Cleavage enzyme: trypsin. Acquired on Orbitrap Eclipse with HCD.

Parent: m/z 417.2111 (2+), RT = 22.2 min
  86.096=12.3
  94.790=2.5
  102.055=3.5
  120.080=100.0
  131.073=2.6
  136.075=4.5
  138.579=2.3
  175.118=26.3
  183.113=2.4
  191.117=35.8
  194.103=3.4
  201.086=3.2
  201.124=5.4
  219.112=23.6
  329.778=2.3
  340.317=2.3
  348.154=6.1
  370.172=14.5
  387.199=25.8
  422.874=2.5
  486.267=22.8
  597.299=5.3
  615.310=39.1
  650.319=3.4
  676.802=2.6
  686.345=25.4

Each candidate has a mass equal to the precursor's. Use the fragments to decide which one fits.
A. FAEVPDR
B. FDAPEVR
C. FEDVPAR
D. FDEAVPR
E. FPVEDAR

A, that is, FAEVPDR.

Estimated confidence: 99%
What each peak is: 175.118 is y1 | 387.199 is y3 | 486.267 is y4 | 615.310 is y5 | 686.345 is y6 | 219.112 is b2 | 348.154 is b3 | 370.172 is y3-NH3 | 597.299 is y5-H2O | 191.117 is a2 | 201.086 is int(AE) | 102.055 is imm(E) | 120.080 is imm(F)